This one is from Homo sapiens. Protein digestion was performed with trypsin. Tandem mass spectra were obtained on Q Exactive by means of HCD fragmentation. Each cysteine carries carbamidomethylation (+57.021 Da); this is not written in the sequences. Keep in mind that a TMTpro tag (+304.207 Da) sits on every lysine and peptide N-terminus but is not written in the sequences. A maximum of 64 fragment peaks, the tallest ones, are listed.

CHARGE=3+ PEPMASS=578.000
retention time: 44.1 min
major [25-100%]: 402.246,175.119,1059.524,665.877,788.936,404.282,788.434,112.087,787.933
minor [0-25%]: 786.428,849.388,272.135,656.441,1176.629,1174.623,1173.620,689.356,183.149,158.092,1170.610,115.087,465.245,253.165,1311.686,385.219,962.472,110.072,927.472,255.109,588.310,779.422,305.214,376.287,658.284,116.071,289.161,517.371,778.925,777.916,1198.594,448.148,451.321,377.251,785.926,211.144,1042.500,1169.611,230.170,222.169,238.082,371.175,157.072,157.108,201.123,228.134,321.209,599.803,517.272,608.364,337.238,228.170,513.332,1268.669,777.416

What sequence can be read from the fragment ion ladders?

The 3+ precursor at m/z 578.000 corresponds to a neutral mass of 1730.978 Da.

y ions, from the C-terminus, starting at water plus a proton (19.018):
y1 175.119: +156.101 = R
y2 289.161: +114.042 = N
y3 402.246: +113.085 = L/I
y4 517.272: +115.026 = D
y5 588.310: +71.038 = A
y6 689.356: +101.046 = T
y7 849.388: +160.032 = C(+57.02)
y8 962.472: +113.084 = L/I
y9 1059.524: +97.052 = P
What is left from the last y ion to MH+: 672.46 = residues not identified by this step

Reading the b ions from the N-terminus, with a proton (1.007) as the start:
b1 404.282: +403.275 = V with the terminal +304.21
b2 517.371: +113.089 = L/I

Joining the ladders at b 517.371 and y 1059.524: 156.10 = R

With a calculated mass of 1730.979 Da, VLRPLCTADLNR is the matched peptide. These steps cannot tell L from I.

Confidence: secure
Ion assignments: immonium R-NH3 = 112.087; y1-H2O+ = 157.108; y1-NH3+ = 158.092; y1+ = 175.119; PL-CO internal = 183.149; PL internal = 211.144; LN internal = 228.134; y2-NH3+ = 272.135; y2+ = 289.161; tag ion = 305.214; b3++ = 337.238; PLC internal = 371.175; a1+ = 376.287; b4-NH3++ = 377.251; y3-NH3+ = 385.219; y3+ = 402.246; b1+ = 404.282; CTAD internal = 448.148; y4+ = 517.272; b2+ = 517.371; y5+ = 588.310; y10-NH3++ = 599.803; b8++ = 608.364; b3-NH3+ = 656.441; PLCTAD internal = 658.284; b9++ = 665.877; y6+ = 689.356; y7+ = 849.388; y8+ = 962.472; y9-NH3+ = 1042.500; y9+ = 1059.524; y10-NH3+ = 1198.594; y11-NH3+ = 1311.686